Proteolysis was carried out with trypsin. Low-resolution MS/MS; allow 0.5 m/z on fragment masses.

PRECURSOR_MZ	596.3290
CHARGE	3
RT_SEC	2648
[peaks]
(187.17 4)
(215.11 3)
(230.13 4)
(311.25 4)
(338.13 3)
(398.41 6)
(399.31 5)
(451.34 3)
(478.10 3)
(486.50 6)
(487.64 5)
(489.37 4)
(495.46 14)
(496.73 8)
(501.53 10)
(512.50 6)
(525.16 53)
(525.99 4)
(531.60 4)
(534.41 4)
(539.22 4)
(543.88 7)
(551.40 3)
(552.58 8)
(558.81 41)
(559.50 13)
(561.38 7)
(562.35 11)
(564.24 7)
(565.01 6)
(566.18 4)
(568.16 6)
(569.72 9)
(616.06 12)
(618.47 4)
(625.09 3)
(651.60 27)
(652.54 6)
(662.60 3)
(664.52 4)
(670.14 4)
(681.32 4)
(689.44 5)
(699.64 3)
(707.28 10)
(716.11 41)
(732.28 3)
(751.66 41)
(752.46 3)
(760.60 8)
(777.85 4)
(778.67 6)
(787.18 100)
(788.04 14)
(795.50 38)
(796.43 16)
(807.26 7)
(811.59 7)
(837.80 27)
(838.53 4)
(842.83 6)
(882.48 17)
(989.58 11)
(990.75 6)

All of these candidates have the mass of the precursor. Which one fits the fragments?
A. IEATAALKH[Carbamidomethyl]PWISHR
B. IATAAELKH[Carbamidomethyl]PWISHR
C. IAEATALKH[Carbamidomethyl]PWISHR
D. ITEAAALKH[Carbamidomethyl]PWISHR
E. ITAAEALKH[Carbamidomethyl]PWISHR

ITAAEALKH[Carbamidomethyl]PWISHR, option E.

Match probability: 0.85
Fragment ions: a2+ at 187.17, b2+ at 215.11, y7++ at 495.46, y12+++ at 501.53, y13+++ at 525.16, y14+++ at 558.81, y8++ at 559.50, y9++ at 616.06, y10++ at 651.60, y11-H2O++ or y11-NH3++ at 707.28, y11++ at 716.11, y12++ at 751.66, y13++ at 787.18, y6+ at 795.50, y6+ 13C at 796.43, y14++ at 837.80, y7+ at 989.58, y7+ 13C at 990.75